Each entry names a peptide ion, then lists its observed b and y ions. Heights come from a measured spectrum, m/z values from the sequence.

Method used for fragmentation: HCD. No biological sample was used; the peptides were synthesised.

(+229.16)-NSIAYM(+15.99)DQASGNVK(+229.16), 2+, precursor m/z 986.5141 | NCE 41
344.213 509 b1
376.276 599 y1
431.245 999 b2
475.344 200 y2
544.329 649 b3
589.387 100 y3
615.366 719 b4
646.409 220 y4
733.441 220 y5
778.430 240 b5
804.478 110 y6
932.536 120 y7
1040.492 10 b7
1047.563 70 y8

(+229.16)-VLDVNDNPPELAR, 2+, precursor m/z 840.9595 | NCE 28
175.119 107 y1
329.239 311 b1
359.240 97 y3
442.323 172 b2
557.350 559 b3
656.418 97 b4
682.388 301 y6
770.461 43 b5
796.431 999 y7
885.488 881 b6
999.531 333 b7
1025.501 107 y9
1096.584 32 b8
1124.569 333 y10
1239.596 97 y11
1322.679 64 b10
1352.680 226 y12
1506.800 43 b12

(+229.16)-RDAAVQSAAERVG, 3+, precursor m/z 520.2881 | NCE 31
175.108 60 y2
193.639 30 b1++
251.153 410 b2++
266.148 20 y5++
286.671 80 b3++
301.666 20 y6++
322.190 200 b4++
331.209 180 y3
345.182 20 y7++
371.724 390 b5++
409.212 40 y8++
435.753 999 b6++
460.251 120 y4
479.269 440 b7++
514.788 440 b8++
531.289 410 y5
550.307 360 b9++
602.326 320 y6
614.828 250 b10++
643.372 70 b4
689.358 689 y7
742.441 120 b5
817.416 220 y8
870.500 30 b6
916.485 40 y9
987.522 20 y10
1058.559 70 y11